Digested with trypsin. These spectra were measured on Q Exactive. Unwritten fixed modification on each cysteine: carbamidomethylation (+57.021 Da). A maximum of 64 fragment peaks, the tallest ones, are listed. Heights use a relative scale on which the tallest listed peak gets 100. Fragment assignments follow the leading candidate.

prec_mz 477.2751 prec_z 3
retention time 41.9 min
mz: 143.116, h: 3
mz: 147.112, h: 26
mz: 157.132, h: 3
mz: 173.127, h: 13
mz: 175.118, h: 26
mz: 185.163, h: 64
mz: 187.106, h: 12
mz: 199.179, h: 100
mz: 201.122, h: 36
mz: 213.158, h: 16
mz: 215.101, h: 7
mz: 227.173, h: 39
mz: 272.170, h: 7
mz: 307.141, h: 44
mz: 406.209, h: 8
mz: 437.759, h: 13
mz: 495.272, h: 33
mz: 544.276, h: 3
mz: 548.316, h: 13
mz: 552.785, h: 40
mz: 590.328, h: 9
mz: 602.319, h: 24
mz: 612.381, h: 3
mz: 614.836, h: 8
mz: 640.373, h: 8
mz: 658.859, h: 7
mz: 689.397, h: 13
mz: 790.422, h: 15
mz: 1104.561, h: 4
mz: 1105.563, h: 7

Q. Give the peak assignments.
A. 147.112 (y1), 307.141 (y2), 406.209 (y3), 590.328 (y5), 689.397 (y6), 437.759 (y8++), 495.272 (y9++), 1104.561 (y10), 552.785 (y10++), 602.319 (y11++), 658.859 (y12++), 227.173 (b2), 544.276 (y10-NH3++), 199.179 (a2), 185.163 (int. LV-CO), 187.106 (int. VD-CO), 213.158 (int. LV), 215.101 (int. VD)

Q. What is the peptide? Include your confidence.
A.
1. LLVDDGKVALVCK 0.99

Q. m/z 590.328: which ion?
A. Peak m/z 590.328 -> y5: the last 5 residues (ALVCK), charge 1+.